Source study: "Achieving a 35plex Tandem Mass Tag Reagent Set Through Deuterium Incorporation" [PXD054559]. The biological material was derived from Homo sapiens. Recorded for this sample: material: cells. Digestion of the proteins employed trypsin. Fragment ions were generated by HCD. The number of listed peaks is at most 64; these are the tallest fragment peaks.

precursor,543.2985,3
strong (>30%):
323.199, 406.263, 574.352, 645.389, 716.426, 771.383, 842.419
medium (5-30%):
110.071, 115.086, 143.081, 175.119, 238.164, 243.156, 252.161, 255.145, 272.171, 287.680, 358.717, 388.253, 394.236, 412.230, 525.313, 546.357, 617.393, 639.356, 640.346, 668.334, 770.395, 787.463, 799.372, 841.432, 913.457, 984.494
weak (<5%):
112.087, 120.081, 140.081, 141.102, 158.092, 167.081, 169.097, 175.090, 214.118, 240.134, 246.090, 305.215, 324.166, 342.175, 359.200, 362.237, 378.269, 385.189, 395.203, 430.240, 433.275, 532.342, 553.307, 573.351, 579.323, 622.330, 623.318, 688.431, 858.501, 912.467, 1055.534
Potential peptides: unidentified
Precursor neutral mass: 1626.874 Da